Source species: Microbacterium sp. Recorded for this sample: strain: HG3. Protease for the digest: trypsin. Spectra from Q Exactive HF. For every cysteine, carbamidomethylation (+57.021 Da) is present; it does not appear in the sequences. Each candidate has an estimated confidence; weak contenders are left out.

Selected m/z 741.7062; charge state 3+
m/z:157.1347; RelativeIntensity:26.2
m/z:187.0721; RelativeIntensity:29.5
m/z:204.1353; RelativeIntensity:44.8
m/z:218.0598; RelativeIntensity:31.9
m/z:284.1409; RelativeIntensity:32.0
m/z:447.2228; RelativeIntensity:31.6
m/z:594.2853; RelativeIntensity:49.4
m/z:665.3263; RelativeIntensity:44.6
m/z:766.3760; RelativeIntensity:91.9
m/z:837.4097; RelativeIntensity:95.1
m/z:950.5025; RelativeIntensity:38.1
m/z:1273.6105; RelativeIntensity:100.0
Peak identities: 204.1353 is y2 +GK, 447.2228 is y5 +GGE, 594.2853 is y6 +F, 665.3263 is y7 +A, 766.3760 is y8 +T, 837.4097 is y9 +A, 950.5025 is y10 +L, 218.0598 is b2 +GC, 1273.6105 is b11, 187.0721 is int. GE, 284.1409 is int. PW
Candidates:
#1 GCLGRPWLFGELATAFGGEGK, 0.90
Molecular formula: C101H151N27O28S; Precursor mass error: +1.1 ppm; Matched intensity: 96%; Bonds covered: 8 of 20; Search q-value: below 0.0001; Observed mass: 2222.097 Da